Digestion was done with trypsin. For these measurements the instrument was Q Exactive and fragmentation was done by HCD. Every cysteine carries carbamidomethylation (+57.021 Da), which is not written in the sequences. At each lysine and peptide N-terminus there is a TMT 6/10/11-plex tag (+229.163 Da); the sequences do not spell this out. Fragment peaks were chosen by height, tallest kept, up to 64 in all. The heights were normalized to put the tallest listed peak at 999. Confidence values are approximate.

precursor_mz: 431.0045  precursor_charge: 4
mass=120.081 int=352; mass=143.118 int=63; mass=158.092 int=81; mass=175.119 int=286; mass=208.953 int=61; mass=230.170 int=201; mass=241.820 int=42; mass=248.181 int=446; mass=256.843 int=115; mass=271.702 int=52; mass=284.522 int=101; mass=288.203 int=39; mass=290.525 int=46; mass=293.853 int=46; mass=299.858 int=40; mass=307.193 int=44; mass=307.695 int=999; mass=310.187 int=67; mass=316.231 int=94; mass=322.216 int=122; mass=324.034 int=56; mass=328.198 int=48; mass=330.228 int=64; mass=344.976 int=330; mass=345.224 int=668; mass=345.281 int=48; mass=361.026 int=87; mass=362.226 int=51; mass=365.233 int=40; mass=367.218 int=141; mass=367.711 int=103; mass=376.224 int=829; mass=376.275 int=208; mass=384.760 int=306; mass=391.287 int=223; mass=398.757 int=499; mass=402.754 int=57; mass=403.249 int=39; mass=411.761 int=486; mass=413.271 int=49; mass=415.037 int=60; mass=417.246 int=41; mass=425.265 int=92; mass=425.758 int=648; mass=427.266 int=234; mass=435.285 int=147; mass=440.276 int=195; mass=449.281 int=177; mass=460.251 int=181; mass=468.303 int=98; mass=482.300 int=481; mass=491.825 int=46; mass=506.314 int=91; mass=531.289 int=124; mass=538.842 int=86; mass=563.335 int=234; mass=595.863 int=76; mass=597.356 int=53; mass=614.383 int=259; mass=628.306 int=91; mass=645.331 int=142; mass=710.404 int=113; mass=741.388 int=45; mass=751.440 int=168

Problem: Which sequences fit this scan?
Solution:
1. RIDHVLLNADGIR (prob. 0.99)

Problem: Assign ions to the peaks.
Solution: y1 175.119, y2 288.203, y3 345.224, y4 460.251, y5 531.289, y6 645.331, b3 614.383, b3^2+ 307.695, b4 751.440, b4^2+ 376.224, b5^2+ 425.758, b6^2+ 482.300, b7^2+ 538.842, b8^2+ 595.863, y1-NH3 158.092, y3-NH3 328.198, y6-NH3 628.306, y7-NH3 741.388, b3-NH3 597.356, b4-H2O^2+ 367.218, b4-NH3^2+ 367.711, b5-NH3^2+ 417.246, whole tag 230.170

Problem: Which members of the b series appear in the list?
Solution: b3, b4, b5, b6, b7 and b8.

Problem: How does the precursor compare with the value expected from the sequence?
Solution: Referenced to the computed m/z of 431.0059, the error is -3.4 ppm.